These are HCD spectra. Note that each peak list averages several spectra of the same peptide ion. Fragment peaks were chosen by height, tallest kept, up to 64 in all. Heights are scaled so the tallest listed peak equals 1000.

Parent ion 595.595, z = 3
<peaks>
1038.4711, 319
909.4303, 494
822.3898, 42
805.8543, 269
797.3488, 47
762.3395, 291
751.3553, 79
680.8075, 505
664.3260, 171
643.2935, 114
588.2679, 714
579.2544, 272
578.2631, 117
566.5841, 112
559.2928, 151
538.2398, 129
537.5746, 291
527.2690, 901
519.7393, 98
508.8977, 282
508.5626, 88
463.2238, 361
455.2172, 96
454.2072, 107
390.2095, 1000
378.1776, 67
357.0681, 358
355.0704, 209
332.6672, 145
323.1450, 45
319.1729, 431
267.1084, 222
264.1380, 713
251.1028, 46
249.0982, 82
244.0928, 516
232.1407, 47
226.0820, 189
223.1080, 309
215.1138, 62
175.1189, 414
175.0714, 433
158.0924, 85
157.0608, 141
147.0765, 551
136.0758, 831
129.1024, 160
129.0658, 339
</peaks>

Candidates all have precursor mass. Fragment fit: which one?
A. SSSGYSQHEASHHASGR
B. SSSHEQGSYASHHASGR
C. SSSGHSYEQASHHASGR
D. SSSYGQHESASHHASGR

Option: D; peptide: SSSYGQHESASHHASGR.

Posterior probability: 99%
Peak identities: 136.0758 -> immonium Y; 147.0765 -> a_2; 157.0608 -> b_2-H2O; 158.0924 -> y_1-NH3; 175.0714 -> b_2; 175.1189 -> y_1; 215.1138 -> y_2-NH3; 223.1080 -> int. SY-CO; 232.1407 -> y_2; 244.0928 -> b_3-H2O; 249.0982 -> int. HE-H2O; 251.1028 -> int. SY; 264.1380 -> y_5++; 267.1084 -> int. HE; 319.1729 -> y_3; 323.1450 -> int. GQH; 332.6672 -> y_6++; 390.2095 -> y_4; 455.2172 -> y_9++; 508.5626 -> y_14+++; 519.7393 -> y_10++; 527.2690 -> y_5; 537.5746 -> y_15+++; 566.5841 -> y_16+++; 588.2679 -> y_11++; 643.2935 -> y_12-H2O++; 664.3260 -> y_6; 680.8075 -> y_13++; 751.3553 -> y_7; 762.3395 -> y_14++; 822.3898 -> y_8; 909.4303 -> y_9; 1038.4711 -> y_10